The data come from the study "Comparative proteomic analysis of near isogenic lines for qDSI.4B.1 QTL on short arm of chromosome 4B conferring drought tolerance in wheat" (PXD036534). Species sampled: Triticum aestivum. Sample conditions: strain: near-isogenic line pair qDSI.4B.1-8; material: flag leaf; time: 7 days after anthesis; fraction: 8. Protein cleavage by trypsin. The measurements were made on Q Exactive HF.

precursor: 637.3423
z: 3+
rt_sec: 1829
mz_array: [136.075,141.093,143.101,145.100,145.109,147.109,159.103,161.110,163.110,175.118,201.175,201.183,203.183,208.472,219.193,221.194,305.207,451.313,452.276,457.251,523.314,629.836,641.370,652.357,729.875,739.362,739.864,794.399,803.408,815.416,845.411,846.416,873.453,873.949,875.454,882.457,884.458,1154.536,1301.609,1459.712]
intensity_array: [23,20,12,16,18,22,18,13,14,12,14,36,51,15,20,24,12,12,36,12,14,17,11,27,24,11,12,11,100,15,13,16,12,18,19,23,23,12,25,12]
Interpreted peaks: 136.075 is immonium Y, 451.313 is y1, 452.276 is b1, 523.314 is b2, 629.836 is y9 2+, 652.357 is b3, 729.875 is y11 2+, 815.416 is b4, 1459.712 is b11
Sequence: (itraq8)-FAEYASSGRGEK(itraq8) - 0.90
Modified residues: an iTRAQ 8-plex tag on the N-terminus and an iTRAQ 8-plex tag on K12 | Elemental formula: C70[13C]14H132N22[15N]2O26 | Matched intensity: 22% | Backbone bonds with an ion: 5 of 11 | Order not fixed by the main ion series: A5-E11